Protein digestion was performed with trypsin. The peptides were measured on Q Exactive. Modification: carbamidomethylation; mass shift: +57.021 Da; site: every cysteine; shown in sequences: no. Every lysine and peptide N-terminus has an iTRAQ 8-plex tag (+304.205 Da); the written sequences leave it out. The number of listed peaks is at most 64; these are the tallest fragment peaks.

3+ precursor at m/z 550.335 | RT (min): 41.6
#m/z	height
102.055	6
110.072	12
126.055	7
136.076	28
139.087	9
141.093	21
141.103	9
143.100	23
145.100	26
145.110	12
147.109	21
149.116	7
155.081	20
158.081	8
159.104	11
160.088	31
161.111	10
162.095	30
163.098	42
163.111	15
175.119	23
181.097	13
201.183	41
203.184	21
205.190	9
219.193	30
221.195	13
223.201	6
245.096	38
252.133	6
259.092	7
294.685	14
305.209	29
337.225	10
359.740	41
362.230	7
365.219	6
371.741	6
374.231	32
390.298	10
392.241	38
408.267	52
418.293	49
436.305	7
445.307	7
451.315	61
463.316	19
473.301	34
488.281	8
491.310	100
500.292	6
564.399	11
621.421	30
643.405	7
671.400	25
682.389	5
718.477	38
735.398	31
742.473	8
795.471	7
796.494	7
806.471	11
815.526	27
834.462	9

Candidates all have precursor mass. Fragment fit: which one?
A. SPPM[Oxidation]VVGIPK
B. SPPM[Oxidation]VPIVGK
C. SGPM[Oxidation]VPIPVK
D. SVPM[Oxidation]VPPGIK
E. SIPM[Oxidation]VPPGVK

Answer: D

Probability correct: 99%
Peak labels: 451.315 -> y1+, 564.399 -> y2+, 621.421 -> y3+, 718.477 -> y4+, 359.740 -> y4++, 815.526 -> y5+, 408.267 -> y5++, 392.241 -> b1+, 491.310 -> b2+, 735.398 -> b4+, 834.462 -> b5+, 473.301 -> b2-H2O+, 671.400 -> b4-CH4SO+, 463.316 -> a2+, 806.471 -> a5+, 252.133 -> internal PPG, 365.219 -> internal PPGI, 305.209 -> cleaved tag